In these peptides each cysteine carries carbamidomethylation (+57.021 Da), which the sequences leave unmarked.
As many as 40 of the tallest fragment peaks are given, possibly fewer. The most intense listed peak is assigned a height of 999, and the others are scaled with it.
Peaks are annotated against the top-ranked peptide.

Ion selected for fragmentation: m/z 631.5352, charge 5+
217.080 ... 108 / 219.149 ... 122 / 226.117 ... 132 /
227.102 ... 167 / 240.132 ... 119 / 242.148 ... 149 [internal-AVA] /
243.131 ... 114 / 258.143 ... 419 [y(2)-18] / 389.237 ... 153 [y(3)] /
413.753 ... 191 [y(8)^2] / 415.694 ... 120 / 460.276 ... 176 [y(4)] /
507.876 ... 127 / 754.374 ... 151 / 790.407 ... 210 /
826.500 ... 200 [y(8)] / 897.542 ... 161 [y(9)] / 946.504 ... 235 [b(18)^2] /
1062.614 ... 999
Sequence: SVVLM[Oxidation]SHLGRPDGTAKPEFSMAPVAVALEK
Posterior probability: 30%
Close rivals: SVVLMSHLGRPDGTAKPEFSM[Oxidation]APVAVALEK - 25%; something else - 45%
Neutral mass: 3152.640 Da

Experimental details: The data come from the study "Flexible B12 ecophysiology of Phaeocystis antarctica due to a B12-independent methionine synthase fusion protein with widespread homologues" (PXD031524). The sample was sourced from Phaeocystis antarctica. Enzymatic digestion was performed using trypsin. Analysis was carried out on Q Exactive.